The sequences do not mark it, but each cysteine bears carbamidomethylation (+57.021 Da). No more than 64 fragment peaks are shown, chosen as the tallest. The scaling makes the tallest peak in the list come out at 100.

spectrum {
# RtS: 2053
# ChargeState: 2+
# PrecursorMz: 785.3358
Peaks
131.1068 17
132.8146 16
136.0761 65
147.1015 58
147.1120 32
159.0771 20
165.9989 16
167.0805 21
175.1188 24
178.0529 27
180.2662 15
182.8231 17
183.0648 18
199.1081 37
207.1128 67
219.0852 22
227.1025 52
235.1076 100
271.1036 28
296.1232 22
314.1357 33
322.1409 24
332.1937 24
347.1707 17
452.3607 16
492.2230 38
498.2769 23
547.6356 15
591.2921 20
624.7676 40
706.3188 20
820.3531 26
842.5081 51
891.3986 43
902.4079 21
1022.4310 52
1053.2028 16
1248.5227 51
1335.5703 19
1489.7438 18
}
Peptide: YASPEMANDVCGQK
Probability correct: 99%
Elemental formula: C64H100N18O24S2 | Calculated mass: 1568.6599 Da | Backbone bonds with an ion: 10 of 13 | Protein match: Uncharacterized protein (CHLRE_13g564500v5, A0A2K3CZ84) | Protein positions: 224-237 | Protein's organism: Chlamydomonas reinhardtii | Neutral mass: 1568.657 Da | Order not fixed by the main ion series: Y1-A2, P4-E5, G12-Q13
Identified fragments:
mz,ion
235.1076,b2
207.1128,a2
136.0761,immonium Y
227.1025,internal PE
1022.4310,y9
1248.5227,y11
891.3986,y8
624.7676,y11^2
492.2230,y4
199.1081,internal PE-28
314.1357,internal SPE
147.1120,y1
820.3531,y7
332.1937,y3
322.1409,b3
296.1232,internal SPE-18
159.0771,internal AS
706.3188,y6
591.2921,y5
1335.5703,y12

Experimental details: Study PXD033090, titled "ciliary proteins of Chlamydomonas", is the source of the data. The biological material was derived from Chlamydomonas reinhardtii. Experimental condition: strain: 21gr (CC-1690, mt+); genotype: wild type; material: cilia. Cleavage enzyme: trypsin. The peptide ions were fragmented by HCD; the mass spectrometer was Q Exactive HF.